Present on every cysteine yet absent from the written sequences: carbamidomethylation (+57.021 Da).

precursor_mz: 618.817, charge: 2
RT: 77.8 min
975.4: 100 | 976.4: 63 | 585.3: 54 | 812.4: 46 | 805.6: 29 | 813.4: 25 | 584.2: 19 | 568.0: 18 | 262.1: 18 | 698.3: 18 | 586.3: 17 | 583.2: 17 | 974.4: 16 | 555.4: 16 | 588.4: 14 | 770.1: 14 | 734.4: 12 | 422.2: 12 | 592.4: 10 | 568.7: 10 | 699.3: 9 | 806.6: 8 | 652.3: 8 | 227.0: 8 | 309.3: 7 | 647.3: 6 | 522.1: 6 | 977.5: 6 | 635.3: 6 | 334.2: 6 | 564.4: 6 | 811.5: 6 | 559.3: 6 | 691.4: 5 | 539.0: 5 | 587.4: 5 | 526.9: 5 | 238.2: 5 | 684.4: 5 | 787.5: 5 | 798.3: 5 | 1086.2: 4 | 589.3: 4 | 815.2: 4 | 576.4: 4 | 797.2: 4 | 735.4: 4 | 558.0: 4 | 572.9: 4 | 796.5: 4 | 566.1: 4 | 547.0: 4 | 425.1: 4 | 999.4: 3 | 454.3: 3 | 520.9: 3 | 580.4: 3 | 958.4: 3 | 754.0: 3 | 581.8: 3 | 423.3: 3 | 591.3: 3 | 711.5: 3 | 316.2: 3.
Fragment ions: 238.2 = y2 +SK[Label:2H(4)], 309.3 = y3 +A, 422.2 = y4 +L, 585.3 = y5 +Y, 698.3 = y6 +I, 812.4 = y7 +N, 975.4 = y8 +Y, 568.7 = y9++ +C, 262.1 = b2 +TC, 425.1 = b3 +Y, 652.3 = b5 +NI, 815.2 = b6 +Y, 999.4 = b8 +LA, 958.4 = y8-NH3, 522.1 = b4-NH3, 797.2 = b6-H2O, 798.3 = b6-NH3, 423.3 = y4 13C, 586.3 = y5 13C, 699.3 = y6 13C, 813.4 = y7 13C, 976.4 = y8 13C
Proposed peptide: TCYNIYLASK[Label:2H(4)] - 0.99
Elemental formula: C55H81[2H]4N13O17S
Intensity explained: 57%
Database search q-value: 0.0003
Neutral mass: 1235.619 Da

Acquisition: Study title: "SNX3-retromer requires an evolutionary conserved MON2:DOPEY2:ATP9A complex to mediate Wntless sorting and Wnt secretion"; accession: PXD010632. Sample species: Homo sapiens. Sample details: strain: RPE-1; material: cell lysate; extract: GFP nanotrap immunoprecipitation; silac channels: GFP (light), GFP-SNX3 (medium), GFP-SNX12 (heavy). Proteins were proteolysed with trypsin. The measurements used LTQ Orbitrap Velos as the mass spectrometer and CID for fragmentation. Expect fragment mass errors of up to 0.5 m/z.